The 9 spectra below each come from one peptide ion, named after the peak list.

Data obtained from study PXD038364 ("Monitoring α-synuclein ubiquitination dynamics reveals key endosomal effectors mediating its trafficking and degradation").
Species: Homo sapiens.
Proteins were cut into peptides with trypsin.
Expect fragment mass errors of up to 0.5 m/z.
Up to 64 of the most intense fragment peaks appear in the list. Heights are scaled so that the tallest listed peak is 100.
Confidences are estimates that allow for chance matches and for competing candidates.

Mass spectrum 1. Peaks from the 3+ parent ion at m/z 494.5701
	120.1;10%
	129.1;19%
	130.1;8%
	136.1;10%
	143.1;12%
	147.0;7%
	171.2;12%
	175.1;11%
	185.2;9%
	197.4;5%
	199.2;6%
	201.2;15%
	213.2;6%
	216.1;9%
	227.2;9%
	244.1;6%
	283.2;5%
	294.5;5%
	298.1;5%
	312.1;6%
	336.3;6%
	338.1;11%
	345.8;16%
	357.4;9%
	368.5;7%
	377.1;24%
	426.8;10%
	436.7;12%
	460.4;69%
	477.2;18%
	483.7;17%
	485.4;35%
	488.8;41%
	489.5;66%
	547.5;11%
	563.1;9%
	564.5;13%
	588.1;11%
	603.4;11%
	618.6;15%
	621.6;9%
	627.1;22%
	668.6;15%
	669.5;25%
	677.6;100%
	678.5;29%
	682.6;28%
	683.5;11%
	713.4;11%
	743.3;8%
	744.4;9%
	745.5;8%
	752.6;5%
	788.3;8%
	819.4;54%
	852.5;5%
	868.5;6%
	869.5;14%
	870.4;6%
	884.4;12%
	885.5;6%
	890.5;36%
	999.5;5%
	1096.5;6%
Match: KTRPDGNC[+125.0477]FYR
Conf.: fairly high, 90%
Protein: Ubiquitin thioesterase OTUB1 (OTUB1, Q96FW1)
Explained peaks: {"imm(F)": 120.1, "imm(Y)": 136.1, "y1": 175.1, "b2-NH3": 213.2, "y2": 338.1, "y4 2+": 357.4, "b3-H2O": 368.5, "y3": 485.4, "precursor-H2O 3+": 488.8, "y9 2+": 627.1, "y10-H2O 2+": 668.6, "y10 2+": 677.6, "y4": 713.4, "y6": 884.4, "y6 13C": 885.5, "y7": 999.5, "y8": 1096.5}

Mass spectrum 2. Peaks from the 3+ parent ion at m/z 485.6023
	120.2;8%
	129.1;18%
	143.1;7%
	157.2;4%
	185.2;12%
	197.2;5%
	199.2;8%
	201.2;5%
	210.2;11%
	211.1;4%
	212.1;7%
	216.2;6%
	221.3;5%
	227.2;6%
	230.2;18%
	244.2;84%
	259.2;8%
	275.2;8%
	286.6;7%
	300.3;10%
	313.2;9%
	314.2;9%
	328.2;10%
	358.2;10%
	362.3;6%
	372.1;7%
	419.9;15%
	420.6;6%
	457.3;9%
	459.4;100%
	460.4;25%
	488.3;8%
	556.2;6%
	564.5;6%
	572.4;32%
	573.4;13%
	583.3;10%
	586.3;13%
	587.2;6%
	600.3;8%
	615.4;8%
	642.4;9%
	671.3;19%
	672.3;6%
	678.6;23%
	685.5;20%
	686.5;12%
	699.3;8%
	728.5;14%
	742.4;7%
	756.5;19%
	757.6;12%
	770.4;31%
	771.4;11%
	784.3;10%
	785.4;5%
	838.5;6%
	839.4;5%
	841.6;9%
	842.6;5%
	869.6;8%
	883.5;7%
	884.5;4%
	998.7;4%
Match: VC[+125.0477]EEIAIIPSKK
Conf.: fairly high, 90%
Protein: Small ribosomal subunit protein eS17 (RPS17, P08708)
Explained peaks: {"y1-H2O": 129.1, "y4 2+": 230.2, "y2": 275.2, "a2": 300.3, "b2": 328.2, "y3": 362.3, "b3": 457.3, "y4": 459.4, "y4 13C": 460.4, "y10 2+": 564.5, "y5": 572.4, "y5 13C": 573.4, "b4": 586.3, "b4 13C": 587.2, "a5": 671.3, "y11 2+": 678.6, "y6": 685.5, "b5": 699.3, "y7": 756.5, "y7 13C": 757.6, "b6": 770.4, "b6 13C": 771.4, "y8": 869.6, "b7": 883.5, "b7 13C": 884.5, "y9": 998.7}

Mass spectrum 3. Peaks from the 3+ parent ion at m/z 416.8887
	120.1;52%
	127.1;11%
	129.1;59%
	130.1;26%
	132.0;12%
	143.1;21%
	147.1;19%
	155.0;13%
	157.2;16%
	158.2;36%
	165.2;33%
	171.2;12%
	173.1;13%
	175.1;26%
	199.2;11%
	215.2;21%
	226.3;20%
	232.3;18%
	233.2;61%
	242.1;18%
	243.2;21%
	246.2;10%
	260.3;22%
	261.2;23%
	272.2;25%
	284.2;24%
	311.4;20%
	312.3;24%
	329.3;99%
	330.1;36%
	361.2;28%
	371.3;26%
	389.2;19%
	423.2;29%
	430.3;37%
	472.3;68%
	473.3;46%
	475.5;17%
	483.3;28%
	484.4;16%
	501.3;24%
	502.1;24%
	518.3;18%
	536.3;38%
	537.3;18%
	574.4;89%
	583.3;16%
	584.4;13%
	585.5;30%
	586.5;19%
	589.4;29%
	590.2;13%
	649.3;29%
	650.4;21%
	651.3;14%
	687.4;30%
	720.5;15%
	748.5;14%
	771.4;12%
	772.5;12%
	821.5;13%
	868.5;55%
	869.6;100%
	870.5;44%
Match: GC[+125.0477]HLLVATPGR
Conf.: fairly high, 90%
Explained peaks: {"y1-H2O": 157.2, "y1-NH3": 158.2, "y3 2+": 165.2, "y1": 175.1, "y2": 232.3, "y3-NH3": 312.3, "y3": 329.3, "b3": 423.2, "y4": 430.3, "y5": 501.3, "b4-H2O": 518.3, "b4": 536.3, "b4 13C": 537.3, "b5": 649.3, "b6": 748.5}

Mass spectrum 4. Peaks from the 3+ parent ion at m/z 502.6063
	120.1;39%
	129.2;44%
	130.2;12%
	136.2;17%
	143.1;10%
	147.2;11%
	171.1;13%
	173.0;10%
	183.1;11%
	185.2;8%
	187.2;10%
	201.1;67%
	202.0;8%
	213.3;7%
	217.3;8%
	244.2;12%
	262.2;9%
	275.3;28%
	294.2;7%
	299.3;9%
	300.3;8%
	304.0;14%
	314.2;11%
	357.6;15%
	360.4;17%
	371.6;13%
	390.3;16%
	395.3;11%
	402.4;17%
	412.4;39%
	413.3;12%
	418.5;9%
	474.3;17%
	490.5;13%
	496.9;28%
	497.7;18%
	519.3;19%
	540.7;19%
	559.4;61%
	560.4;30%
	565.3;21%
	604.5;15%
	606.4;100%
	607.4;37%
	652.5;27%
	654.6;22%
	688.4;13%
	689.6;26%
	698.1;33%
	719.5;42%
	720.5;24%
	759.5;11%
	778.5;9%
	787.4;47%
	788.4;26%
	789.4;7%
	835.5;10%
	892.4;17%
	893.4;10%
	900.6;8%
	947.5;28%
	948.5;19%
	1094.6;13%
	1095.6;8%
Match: KAVLFC[+125.0477]LSEDKK
Conf.: fairly high, 90%
Protein: Cofilin-1 (CFL1, P23528)
Explained peaks: {"imm(F)": 120.1, "y1-H2O": 129.2, "y1": 147.2, "b2-NH3": 183.1, "y2": 275.3, "b3": 299.3, "y6 2+": 360.4, "y3": 390.3, "b4-NH3": 395.3, "b4": 412.4, "b4 13C": 413.3, "y7 2+": 474.3, "precursor-H2O 3+": 496.9, "y4": 519.3, "b5": 559.4, "b5 13C": 560.4, "y9 2+": 604.5, "y5": 606.4, "y5 13C": 607.4, "y11 2+": 689.6, "y6": 719.5, "y6 13C": 720.5, "b6": 787.4, "b6 13C": 788.4, "b7": 900.6, "y7": 947.5, "y7 13C": 948.5, "y8": 1094.6, "y8 13C": 1095.6}

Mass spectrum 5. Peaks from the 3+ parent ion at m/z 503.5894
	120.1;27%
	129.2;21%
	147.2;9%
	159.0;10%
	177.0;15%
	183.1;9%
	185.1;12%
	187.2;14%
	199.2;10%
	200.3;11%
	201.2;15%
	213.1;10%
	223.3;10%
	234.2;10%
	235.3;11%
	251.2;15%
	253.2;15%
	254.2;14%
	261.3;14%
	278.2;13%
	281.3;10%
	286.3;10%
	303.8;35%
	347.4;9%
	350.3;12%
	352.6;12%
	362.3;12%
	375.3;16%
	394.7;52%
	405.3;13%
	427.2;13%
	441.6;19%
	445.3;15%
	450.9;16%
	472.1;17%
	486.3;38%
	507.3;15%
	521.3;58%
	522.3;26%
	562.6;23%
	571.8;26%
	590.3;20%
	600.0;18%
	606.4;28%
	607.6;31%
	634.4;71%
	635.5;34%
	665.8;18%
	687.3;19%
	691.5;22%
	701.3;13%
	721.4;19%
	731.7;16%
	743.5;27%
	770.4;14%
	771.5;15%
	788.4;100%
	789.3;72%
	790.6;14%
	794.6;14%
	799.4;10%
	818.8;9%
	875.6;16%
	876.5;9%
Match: LHVGNISPTC[+125.0477]TNK
Conf.: fairly high, 90%
Protein: RNA-binding protein 4 (RBM4, Q9BWF3)
Explained peaks: {"y1-H2O": 129.2, "y1": 147.2, "b2": 251.2, "y2 or b5 2+": 261.3, "b3": 350.3, "y3": 362.3, "y6 2+": 394.7, "b5": 521.3, "b5 13C": 522.3, "y4": 590.3, "b6": 634.4, "b6 13C": 635.5, "y5": 691.5, "b7": 721.4, "y6": 788.4}

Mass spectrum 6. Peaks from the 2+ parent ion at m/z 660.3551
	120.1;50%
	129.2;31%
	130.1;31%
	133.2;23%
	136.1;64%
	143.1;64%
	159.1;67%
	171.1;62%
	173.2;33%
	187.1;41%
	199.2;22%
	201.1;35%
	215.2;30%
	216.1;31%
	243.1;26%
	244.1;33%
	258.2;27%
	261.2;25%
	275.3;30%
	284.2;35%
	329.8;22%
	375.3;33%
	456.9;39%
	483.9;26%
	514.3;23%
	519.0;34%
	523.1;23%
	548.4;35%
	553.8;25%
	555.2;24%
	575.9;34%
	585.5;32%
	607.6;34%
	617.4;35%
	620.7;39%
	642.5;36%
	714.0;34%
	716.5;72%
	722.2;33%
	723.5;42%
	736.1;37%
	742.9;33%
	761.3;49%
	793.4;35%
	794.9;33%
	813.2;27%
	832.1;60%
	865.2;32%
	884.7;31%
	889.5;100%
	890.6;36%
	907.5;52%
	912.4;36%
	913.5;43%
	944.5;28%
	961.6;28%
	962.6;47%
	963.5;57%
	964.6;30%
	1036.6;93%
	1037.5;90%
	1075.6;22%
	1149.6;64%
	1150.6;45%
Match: AVIFC[+125.0477]LSADKK
Conf.: fairly high, 90%
Protein: Destrin (DSTN, P60981)
Explained peaks: {"imm(F)": 120.1, "y1-H2O": 129.2, "a2": 143.1, "b2": 171.1, "y2-NH3": 258.2, "y2": 275.3, "b3": 284.2, "y8 2+": 519.0, "y5": 548.4, "y7": 889.5, "y7 13C": 890.6, "y8": 1036.6, "y9": 1149.6, "y9 13C": 1150.6}

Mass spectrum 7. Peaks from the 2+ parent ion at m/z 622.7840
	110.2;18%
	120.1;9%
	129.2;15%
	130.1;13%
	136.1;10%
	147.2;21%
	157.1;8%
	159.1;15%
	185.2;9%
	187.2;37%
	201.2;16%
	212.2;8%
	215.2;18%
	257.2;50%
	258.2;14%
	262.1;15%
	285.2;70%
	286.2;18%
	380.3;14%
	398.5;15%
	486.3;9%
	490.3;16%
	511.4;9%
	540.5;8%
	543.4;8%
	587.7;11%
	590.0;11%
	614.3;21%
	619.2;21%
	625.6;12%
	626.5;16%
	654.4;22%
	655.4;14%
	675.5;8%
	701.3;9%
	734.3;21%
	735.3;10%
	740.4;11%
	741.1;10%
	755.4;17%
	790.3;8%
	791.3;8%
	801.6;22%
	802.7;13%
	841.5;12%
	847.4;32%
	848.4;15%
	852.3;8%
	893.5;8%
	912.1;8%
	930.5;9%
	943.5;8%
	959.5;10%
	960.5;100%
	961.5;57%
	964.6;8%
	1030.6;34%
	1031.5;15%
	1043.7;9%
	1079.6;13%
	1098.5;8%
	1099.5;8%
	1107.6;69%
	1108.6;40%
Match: HFILDEC[+125.0477]DK
Conf.: fairly high, 90%
Protein: Spliceosome RNA helicase DDX39B (DDX39B, Q13838)
Explained peaks: {"imm(F)": 120.1, "y1-H2O": 129.2, "y1": 147.2, "a2": 257.2, "y2": 262.1, "b2": 285.2, "b3-H2O": 380.3, "y3": 490.3, "b4": 511.4, "y4": 619.2, "b5": 626.5, "y5": 734.3, "y5 13C": 735.3, "b6": 755.4, "y6": 847.4, "y6 13C": 848.4, "y7-NH3": 943.5, "y7": 960.5, "y7 13C": 961.5, "b8": 1098.5, "y8": 1107.6, "y8 13C": 1108.6}

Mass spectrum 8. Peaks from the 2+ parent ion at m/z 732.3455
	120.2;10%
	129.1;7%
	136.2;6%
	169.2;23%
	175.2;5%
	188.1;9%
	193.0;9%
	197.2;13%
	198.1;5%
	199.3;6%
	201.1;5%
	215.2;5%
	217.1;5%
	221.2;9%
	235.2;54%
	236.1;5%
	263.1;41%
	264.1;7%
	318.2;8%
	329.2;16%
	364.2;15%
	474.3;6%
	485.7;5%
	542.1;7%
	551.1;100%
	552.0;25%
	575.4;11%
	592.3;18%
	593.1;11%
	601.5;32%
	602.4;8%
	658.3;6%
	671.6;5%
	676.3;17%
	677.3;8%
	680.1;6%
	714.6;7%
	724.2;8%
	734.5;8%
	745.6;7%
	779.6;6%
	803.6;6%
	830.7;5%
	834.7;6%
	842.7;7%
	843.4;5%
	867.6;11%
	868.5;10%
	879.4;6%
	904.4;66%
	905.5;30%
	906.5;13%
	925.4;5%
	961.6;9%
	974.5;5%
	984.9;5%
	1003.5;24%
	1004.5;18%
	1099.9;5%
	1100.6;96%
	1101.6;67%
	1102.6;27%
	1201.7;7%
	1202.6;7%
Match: DFTPVC[+125.0477]TTELGR
Conf.: fairly high, 90%
Protein: Peroxiredoxin-6 (PRDX6, P30041)
Explained peaks: {"imm(F)": 120.2, "y1": 175.2, "y2-NH3": 215.2, "a2": 235.2, "b2": 263.1, "b3": 364.2, "y4": 474.3, "y9 2+": 551.1, "y5": 575.4, "y10-H2O 2+": 592.3, "y10 2+": 601.5, "y6-H2O": 658.3, "y6": 676.3, "y6 13C": 677.3, "y7": 904.4, "y7 13C": 905.5, "y8": 1003.5, "y8 13C": 1004.5, "y9": 1100.6, "y9 13C": 1101.6, "y10": 1201.7}

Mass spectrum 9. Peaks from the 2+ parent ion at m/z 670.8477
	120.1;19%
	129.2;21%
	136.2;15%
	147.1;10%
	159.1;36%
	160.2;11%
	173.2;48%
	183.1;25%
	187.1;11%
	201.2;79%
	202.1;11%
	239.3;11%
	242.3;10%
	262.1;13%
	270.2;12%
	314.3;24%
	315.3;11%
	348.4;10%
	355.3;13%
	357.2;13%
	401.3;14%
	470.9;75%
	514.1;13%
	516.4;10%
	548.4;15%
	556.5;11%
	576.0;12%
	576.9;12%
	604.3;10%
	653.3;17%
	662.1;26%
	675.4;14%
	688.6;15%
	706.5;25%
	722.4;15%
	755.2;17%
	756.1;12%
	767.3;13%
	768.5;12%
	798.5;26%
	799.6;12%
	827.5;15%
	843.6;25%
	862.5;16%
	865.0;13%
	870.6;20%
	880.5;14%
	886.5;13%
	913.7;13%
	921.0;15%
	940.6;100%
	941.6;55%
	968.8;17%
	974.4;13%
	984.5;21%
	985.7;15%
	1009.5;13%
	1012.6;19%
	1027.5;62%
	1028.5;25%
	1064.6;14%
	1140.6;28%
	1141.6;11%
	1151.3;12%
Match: SILSPGGSC[+125.0477]GPIK
Conf.: fairly high, 90%
Protein: General transcription factor II-I (GTF2I, P78347)
Explained peaks: {"y1-H2O": 129.2, "y1": 147.1, "a2": 173.2, "b2-H2O": 183.1, "b2": 201.2, "y2-H2O": 242.3, "b3": 314.3, "y3": 357.2, "b4": 401.3, "y9 2+": 470.9, "precursor-H2O 2+": 662.1, "y8": 843.6, "y9": 940.6, "y9 13C": 941.6, "b10": 984.5, "y10": 1027.5, "y10 13C": 1028.5, "y11": 1140.6, "y11 13C": 1141.6}